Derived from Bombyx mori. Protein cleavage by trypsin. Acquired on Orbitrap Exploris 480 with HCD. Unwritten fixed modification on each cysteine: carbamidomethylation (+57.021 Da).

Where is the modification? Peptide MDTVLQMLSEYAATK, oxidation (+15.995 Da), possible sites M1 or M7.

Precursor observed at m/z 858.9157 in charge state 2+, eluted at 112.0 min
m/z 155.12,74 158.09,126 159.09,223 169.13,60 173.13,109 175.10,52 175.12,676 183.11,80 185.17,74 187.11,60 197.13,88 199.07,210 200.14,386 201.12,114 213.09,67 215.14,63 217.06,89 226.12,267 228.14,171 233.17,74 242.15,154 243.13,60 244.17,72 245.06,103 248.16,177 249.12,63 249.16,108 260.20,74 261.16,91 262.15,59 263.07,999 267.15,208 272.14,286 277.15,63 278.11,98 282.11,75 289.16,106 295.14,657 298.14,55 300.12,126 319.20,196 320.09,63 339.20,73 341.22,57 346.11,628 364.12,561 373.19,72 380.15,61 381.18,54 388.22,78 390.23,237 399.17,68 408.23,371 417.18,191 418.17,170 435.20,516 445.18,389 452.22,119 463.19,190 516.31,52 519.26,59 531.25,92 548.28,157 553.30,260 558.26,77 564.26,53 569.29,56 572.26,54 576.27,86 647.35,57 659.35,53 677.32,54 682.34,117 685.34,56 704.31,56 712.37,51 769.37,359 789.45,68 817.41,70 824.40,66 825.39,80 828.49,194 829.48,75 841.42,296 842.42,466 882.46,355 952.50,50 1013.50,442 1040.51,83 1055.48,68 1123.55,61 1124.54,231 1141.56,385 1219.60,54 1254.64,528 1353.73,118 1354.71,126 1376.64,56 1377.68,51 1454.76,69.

The site is M1: M[Oxidation]DTVLQMLSEYAATK. When tested against b2 at 263.07, b3 at 364.12 and y11 at 1254.64, the placement at M1 holds and the placement at M7 does not.

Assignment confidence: firm
Fragment matches: 173.13 = internal-TV-CO, 183.11 = internal-TV-H2O, 199.07 = b2-CH4SO, 201.12 = internal-TV, 242.15 = internal-LQ, 245.06 = b2-H2O, 248.16 = y2, 263.07 = b2, 300.12 = b3-CH4SO, 319.20 = y3, 341.22 = internal-VLQ, 346.11 = b3-H2O, 364.12 = b3, 373.19 = internal-LQM, 380.15 = internal-SEY, 390.23 = y4, 445.18 = b4-H2O, 463.19 = b4, 553.30 = y5, 558.26 = b5-H2O, 576.27 = b5, 682.34 = y6, 769.37 = y7, 882.46 = y8, 1013.50 = y9, 1123.55 = y10-H2O, 1124.54 = y10-NH3, 1141.56 = y10, 1254.64 = y11, 1454.76 = y13